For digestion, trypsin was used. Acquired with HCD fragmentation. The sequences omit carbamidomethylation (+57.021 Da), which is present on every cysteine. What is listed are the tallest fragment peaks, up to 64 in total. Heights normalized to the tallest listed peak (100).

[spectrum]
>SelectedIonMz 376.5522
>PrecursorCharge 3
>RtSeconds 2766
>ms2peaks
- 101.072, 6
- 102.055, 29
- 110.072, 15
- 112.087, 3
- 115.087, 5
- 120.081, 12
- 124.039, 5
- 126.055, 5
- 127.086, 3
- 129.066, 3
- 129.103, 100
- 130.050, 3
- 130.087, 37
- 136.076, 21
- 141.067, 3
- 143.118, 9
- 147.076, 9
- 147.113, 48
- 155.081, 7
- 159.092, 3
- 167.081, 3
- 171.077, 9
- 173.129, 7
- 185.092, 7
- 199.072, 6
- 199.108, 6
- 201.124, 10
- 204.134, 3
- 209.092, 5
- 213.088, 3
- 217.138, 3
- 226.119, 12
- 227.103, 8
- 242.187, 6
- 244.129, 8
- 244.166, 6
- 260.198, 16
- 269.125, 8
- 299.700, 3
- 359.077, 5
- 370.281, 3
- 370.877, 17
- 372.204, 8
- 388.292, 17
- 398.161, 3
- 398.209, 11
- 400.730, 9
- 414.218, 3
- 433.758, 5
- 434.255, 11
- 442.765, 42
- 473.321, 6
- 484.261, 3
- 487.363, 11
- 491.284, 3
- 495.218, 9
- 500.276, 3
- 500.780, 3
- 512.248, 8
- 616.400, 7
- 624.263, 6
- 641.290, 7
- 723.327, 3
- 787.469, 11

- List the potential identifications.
  - KDPGNEVKLK | 99%

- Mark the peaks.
  102.055 [immonium E] | 127.086 [int. PG-CO] | 129.103 [y1-H2O] | 130.087 [y1-NH3] | 147.113 [y1] | 155.081 [int. PG] | 185.092 [int. DP-CO] | 213.088 [int. DP] | 226.119 [b2-H2O] | 227.103 [b2-NH3] | 242.187 [y2-H2O] | 244.129 [b2] | 260.198 [y2] | 269.125 [int. PGN] | 299.700 [y5-H2O++] | 370.281 [y3-H2O] | 370.877 [precursor-NH3+++] | 388.292 [y3] | 433.758 [y8-H2O++] | 434.255 [y8-NH3++] | 442.765 [y8++] | 487.363 [y4] | 495.218 [b5-NH3] | 500.276 [y9++] | 500.780 [y9++ isotope] | 512.248 [b5] | 616.400 [y5] | 624.263 [b6-NH3] | 641.290 [b6] | 723.327 [b7-NH3] | 787.469 [y7]